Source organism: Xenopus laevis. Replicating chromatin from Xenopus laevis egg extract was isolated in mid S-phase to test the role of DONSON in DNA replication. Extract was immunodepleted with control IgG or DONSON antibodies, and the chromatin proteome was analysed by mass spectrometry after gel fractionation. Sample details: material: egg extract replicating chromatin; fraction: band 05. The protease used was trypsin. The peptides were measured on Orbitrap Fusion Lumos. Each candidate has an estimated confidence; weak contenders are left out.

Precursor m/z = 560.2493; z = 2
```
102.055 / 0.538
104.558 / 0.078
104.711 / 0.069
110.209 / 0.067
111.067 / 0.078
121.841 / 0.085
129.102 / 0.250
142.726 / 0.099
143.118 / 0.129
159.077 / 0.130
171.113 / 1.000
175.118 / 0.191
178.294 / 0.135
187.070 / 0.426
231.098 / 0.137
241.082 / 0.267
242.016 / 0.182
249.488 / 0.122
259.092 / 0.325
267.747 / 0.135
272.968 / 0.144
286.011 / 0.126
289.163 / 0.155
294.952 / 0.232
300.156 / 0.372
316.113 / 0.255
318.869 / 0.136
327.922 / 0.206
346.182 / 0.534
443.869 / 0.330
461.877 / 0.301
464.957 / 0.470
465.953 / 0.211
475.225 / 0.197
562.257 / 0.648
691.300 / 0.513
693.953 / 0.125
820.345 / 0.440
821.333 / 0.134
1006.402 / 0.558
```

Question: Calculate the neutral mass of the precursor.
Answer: 1118.484 Da, the result of (m/z minus 1.00728) times 2.

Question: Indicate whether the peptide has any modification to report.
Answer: Modifications to report: none.

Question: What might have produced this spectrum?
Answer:
#1 LGEEESEGNR 0.99

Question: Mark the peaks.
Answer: 175.118 [y1] | 289.163 [y2] | 346.182 [y3] | 475.225 [y4] | 562.257 [y5] | 691.300 [y6] | 820.345 [y7] | 1006.402 [y9] | 171.113 [b2] | 300.156 [b3] | 143.118 [a2] | 159.077 [internal-GE-CO] | 187.070 [internal-GE] | 231.098 [internal-EE-CO] | 241.082 [internal-EE-H2O] | 259.092 [internal-EE] | 316.113 [internal-GEE] | 102.055 [E immonium]

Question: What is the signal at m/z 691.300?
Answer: The ion at m/z 691.300 is y6, corresponding to the last 6 residues (ESEGNR), charge 1+.

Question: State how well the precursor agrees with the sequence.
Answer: Referenced to the computed m/z of 560.2493, the error is 0.0 ppm.